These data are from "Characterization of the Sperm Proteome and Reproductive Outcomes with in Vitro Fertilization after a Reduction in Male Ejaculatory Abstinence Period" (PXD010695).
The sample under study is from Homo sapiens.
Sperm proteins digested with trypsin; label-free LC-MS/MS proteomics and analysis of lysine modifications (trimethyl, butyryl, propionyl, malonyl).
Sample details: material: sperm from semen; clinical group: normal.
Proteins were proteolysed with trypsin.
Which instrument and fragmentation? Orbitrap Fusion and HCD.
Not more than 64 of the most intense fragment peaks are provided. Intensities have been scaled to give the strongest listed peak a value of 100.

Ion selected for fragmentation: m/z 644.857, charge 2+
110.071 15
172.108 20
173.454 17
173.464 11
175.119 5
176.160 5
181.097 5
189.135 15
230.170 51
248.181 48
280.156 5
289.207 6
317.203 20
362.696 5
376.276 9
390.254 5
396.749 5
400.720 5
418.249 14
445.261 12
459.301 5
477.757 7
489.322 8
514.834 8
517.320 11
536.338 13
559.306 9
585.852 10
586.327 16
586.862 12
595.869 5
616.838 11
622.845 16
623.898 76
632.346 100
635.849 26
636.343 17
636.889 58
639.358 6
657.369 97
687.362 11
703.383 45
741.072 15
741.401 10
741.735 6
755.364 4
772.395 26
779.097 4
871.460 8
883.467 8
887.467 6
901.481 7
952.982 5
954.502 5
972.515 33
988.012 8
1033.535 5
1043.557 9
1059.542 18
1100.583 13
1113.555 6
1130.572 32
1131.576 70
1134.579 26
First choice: (tmt)-STVDAPTAAGR(me)
Match confidence: 0.90
Modifications: a TMT 6/10/11-plex tag on the N-terminus and methylation on R11; Chemical formula: C51[13C]4H94N15[15N]O19; Monoisotopic mass: 1287.6986 Da; Bonds covered: 9 of 10; Source protein: T-complex protein 1 subunit eta (CCT7, Q99832); Species: Homo sapiens; Precursor neutral mass: 1287.699 Da
Peak annotations: b(4) 632.346; y(7) 657.369; whole tag 230.170; b(5) 703.383; b(8) 972.515; precursor-H2O 2+ 635.849; y(8) 772.395; b(1) 317.203; y(1)-NH3 172.108; precursor-NH3 2+ 636.343; y(6) 586.327; y(1) 189.135; b(2) 418.249; b(10) 1100.583; b(3) 517.320; b(9) 1043.557; y(9) 871.460; b(7)-H2O 883.467; a(3) 489.322; b(7) 901.481; y(10)-H2O 2+ 477.757; a(1) 289.207; y(7)-H2O 639.358; a(2) 390.254; b(8)-H2O 954.502; y(8)-NH3 755.364